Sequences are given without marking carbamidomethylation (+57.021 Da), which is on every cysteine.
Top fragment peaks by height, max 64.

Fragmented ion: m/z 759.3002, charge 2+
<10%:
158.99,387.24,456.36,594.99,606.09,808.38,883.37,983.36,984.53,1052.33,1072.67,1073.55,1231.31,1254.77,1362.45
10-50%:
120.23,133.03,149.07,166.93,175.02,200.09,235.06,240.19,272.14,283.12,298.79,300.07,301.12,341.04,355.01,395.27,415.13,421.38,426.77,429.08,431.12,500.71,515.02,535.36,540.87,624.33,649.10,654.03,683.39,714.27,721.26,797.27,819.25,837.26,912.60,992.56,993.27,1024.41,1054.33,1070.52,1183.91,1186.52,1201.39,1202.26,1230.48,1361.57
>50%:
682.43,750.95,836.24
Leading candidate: RCECDDFSCLR 99%
Molecular formula: C58H92N20O22S3
Calculated monoisotopic mass: 1516.5857 Da
Precursor mass error: +0.1 ppm
Matched intensity: 43%
Protein: Integrin beta (itgb3b, Q3LTM5)
Position in protein: 547-557
Protein's organism: Danio rerio
Precursor neutral mass: 1516.586 Da
Order not fixed by the main ion series: none
Assigned peaks: 682.43: y5; 836.24: b6; 175.02: y1; 797.27: y6; 837.26: b6 iso1; 300.07: b2-NH3; 1361.57: y10; 819.25: b6-NH3; 912.60: y7; 721.26: b5; 683.39: y5 iso1; 1230.48: b9; 429.08: b3-NH3; 1201.39: y9; 1070.52: b8; 535.36: y4; 120.23: imm(F); 606.09: b4; 1072.67: y8; 1052.33: b8-H2O; 983.36: b7; 1231.31: b9 iso1; 1362.45: y10 iso1

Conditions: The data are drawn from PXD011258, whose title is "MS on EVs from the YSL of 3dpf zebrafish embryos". In terms of species, the sample is from Danio rerio. The study characterises extracellular vesicles (exosomes) in zebrafish using CD63-pHluorin as a marker. EVs from cultured zebrafish fibroblasts were profiled first. Then EVs from dissociated 3 dpf embryos expressing CD63-pHluorin in the yolk syncytial layer were enriched by GFP-trap and compared with a background pull-down from non-expressing control embryos. Digest: trypsin. Spectra were acquired by HCD fragmentation; the instrument was LTQ Orbitrap. Expect fragment mass errors of up to 0.5 m/z.